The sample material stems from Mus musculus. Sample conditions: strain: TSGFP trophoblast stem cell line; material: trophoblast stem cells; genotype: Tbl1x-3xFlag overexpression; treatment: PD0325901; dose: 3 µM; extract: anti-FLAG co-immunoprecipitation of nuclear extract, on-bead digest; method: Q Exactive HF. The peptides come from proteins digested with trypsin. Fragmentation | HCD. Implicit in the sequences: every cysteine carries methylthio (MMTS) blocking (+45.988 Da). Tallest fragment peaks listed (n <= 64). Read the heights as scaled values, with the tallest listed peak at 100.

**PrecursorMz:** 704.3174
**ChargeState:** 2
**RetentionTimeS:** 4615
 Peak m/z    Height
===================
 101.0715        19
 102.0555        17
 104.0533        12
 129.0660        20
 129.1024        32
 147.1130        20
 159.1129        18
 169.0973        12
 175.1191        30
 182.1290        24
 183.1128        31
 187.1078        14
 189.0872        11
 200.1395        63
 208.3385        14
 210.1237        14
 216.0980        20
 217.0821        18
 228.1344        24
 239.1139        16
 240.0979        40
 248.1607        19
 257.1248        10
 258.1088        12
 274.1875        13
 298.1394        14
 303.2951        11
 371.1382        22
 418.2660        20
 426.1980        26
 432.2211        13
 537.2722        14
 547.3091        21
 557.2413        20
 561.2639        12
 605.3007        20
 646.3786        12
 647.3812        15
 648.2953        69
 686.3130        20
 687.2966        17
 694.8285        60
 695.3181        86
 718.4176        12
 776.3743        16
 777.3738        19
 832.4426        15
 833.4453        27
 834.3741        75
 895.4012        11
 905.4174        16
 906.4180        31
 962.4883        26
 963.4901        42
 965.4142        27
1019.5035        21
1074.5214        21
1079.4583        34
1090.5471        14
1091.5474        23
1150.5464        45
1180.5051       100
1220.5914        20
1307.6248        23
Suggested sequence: QVTNMWSEQER, probability 99%
Theoretical neutral mass: 1406.6249 Da | Precursor mass error: -3.3 ppm | Intensity explained: 40% | Backbone bonds with an ion: 8 of 10 | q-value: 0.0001 | Protein's organism: Mus musculus | Residues the ladder does not order: Q1-V2, Q9-E10
Peak annotations:
175.12 y1
432.22 y3
561.26 y4
648.30 y5
834.37 y6
965.41 y7
1079.46 y8
1180.51 y9
228.13 b2
210.12 b2-H2O
426.20 b4-NH3
557.24 b5-NH3
101.07 a1
200.14 a2
695.32 parent-H2O(2+)
102.06 E immonium
104.05 M immonium